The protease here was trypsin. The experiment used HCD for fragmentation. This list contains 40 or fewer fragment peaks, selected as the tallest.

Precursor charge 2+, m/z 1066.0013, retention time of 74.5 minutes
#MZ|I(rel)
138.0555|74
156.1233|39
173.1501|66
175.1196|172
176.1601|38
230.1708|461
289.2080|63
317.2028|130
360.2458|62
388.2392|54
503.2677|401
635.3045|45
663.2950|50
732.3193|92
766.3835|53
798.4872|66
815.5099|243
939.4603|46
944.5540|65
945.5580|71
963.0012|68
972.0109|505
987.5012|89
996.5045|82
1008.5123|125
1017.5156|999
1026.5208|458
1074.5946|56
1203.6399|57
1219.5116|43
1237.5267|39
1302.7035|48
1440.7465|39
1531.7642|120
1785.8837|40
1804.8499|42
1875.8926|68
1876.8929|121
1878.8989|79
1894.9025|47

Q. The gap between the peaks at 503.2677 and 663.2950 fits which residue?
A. Peak-to-peak difference 160.0273; matches cysteine (C) with carbamidomethylation, residue mass 160.0306.

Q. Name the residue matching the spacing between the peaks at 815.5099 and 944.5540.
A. The difference is 129.0441, which corresponds to glutamate (E), residue mass 129.0426.

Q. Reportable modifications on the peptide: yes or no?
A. Yes, it is modified: a TMT 6/10/11-plex tag on the N-terminus, carbamidomethylation on C4, phosphorylation on S5 and a TMT 6/10/11-plex tag on K12.

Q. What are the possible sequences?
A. (tmt)-SADC(cam)S(ph)VEEEPWK(tmt)R
How sure: 99%
Next best: none

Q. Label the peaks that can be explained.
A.
  175.1196 y1
  815.5099 y4
  944.5540 y5
  317.2028 b1
  388.2392 b2
  503.2677 b3
  663.2950 b4
  798.4872 y4-NH3
  732.3193 b5-H3PO4
  289.2080 a1
  360.2458 a2
  635.3045 a4
  230.1708 tag ion
  945.5580 y5 M+1

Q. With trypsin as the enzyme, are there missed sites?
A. No cut occurred after K12, so the count is 1.

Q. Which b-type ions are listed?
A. b1, b2, b3 and b4.

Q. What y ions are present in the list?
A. y1, y4 and y5.